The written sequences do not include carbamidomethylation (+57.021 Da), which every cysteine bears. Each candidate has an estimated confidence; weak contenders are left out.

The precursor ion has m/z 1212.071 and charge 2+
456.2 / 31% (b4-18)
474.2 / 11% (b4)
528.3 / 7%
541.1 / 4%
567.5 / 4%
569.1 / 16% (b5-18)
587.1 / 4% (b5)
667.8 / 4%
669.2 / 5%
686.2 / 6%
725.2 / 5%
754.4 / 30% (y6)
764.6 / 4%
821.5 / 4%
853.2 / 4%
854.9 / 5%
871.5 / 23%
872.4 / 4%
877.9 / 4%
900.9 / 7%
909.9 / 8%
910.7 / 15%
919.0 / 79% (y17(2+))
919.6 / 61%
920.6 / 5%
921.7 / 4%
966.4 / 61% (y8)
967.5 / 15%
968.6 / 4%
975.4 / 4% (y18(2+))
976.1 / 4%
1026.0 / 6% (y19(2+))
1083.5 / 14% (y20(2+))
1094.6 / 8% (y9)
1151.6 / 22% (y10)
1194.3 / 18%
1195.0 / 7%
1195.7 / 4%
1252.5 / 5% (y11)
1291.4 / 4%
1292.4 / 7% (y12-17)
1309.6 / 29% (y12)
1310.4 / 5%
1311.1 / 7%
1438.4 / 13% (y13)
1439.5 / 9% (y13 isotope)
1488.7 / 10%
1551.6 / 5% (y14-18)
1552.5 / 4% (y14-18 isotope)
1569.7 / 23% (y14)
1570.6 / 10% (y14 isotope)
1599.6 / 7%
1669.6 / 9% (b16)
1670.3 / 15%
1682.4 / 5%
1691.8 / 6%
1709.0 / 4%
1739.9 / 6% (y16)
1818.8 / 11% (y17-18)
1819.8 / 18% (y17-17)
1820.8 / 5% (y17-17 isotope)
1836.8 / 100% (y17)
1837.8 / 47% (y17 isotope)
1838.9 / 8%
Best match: [-17.0265]-QFNTIPGLMEGTGKPDYANCVK (0.99)
Modifications: cyclisation to pyroglutamate on the N-terminus
Theoretical neutral mass: 2422.1297 Da
Share of listed intensity explained: 66%
Bonds covered: 13 of 21
Observed mass: 2422.127 Da

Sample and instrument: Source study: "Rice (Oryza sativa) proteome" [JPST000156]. This sample is of Oryza sativa origin. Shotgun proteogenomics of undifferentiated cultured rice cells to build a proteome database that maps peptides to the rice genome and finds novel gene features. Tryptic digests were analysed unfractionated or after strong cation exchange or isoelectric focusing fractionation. Recorded for this sample: material: undifferentiated cultured cells; extract: tryptic digest. Protease for the digest: trypsin. What were the spectra measured on? LTQ Orbitrap. Fragment m/z values are accurate only to about 0.5.